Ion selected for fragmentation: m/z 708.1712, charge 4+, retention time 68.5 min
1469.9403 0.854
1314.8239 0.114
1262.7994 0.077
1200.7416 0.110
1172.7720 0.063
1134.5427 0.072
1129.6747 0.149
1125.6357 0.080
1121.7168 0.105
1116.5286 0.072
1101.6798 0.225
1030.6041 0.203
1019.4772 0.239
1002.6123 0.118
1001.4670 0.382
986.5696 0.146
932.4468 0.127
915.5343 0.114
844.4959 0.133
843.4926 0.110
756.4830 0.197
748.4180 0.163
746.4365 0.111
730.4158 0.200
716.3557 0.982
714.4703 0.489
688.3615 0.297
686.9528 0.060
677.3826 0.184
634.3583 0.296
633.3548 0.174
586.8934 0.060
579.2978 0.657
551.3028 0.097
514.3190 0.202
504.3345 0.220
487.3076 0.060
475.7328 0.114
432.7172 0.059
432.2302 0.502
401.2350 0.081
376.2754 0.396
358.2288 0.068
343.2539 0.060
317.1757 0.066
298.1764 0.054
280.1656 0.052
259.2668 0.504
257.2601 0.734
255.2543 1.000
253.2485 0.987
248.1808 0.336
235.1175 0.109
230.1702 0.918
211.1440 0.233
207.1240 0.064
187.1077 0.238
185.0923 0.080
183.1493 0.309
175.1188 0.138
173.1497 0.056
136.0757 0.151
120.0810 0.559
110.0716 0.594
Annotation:
- 376.2754: y1
- 504.3345: y2
- 714.4703: y4
- 1172.7720: y6
- 586.8934: y6(2+)
- 686.9528: y8(2+)
- 1469.9403: y9
- 432.2302: b2
- 579.2978: b3
- 716.3557: b4
- 475.7328: b6(2+)
- 1134.5427: b8
- 487.3076: y2-NH3
- 932.4468: b6-H2O
- 1019.4772: b7-H2O
- 1116.5286: b8-H2O
- 551.3028: a3
- 688.3615: a4
- 280.1656: int(SPI-H2O)
- 298.1764: int(SPI)
- 756.4830: int(PSLTK[TMT6plex])
- 110.0716: immonium H
- 120.0810: immonium F
- 230.1702: intact tag
Leading candidate: [TMT6plex]-SDFHFSSPIIPSLTK[TMT6plex]PLQK[TMT6plex] (0.99)
Molecular formula: C124[13C]12H216N27[15N]3O34 | Theoretical neutral mass: 2828.6409 Da | Error: +5.2 ppm | Intensity explained: 47% | Protein: Clp R domain-containing protein (KIW84_013161, A0A9D5BJM7) | Location: 162-180

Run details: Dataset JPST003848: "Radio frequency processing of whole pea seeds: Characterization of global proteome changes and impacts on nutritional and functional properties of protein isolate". Taxon: Lathyrus oleraceus subsp. oleraceus. Proteins were subjected to digestion with trypsin. Data were collected on Q Exactive.